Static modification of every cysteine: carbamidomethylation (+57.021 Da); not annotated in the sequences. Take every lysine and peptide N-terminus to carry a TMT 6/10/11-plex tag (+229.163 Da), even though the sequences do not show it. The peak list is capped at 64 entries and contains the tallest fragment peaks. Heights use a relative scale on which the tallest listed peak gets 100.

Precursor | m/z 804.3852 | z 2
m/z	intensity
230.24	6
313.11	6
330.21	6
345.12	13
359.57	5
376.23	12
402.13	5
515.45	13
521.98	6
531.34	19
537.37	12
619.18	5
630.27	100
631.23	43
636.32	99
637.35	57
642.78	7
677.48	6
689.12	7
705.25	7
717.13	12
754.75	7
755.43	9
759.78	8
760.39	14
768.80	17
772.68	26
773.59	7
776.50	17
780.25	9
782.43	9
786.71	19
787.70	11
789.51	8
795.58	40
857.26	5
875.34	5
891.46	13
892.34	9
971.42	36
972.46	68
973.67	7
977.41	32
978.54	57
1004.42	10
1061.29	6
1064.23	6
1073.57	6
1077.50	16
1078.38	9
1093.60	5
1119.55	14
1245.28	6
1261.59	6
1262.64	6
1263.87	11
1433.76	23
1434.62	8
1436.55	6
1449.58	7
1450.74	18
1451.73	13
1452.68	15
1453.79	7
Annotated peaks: y7 = 705.25 | y8 = 891.46 | y9 = 1077.50 | b1 = 345.12 | b2 = 402.13 | b3 = 531.34 | b4 = 717.13 | b6 = 1004.42 | b9 = 1261.59 | b11 = 1433.76 | y3-NH3 = 330.21 | a5 = 875.34 | p-H2O^2 = 795.58 | y8+i = 892.34 | y9+i = 1078.38 | b9+i = 1262.64 | b11+i = 1434.62
Peptide candidates: {"DGEWWTGSIGDR": 0.90}
PTMs: only the fixed ones | Formula: C68[13C]4H103N18[15N]O23 | Monoisotopic mass: 1606.7579 Da | Precursor error: -1.3 ppm | Cleavages seen: 8 of 11 | Neutral mass: 1606.756 Da | Stretches of unproven order: G7-I9, G10-D11

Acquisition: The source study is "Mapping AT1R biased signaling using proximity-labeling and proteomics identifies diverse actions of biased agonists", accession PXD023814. Sample species: Homo sapiens. Sample details: material: cells (streptavidin-enriched proximity-labeled proteins); genotype: doxycycline-inducible AT1R-APEX overexpression; extract: biotin-streptavidin enrichment; method: TMT multiplexed labeling, Orbitrap. Protein cleavage by trypsin. The peptide ions were fragmented by CID. MS2 resolution: low (0.5 m/z tolerance).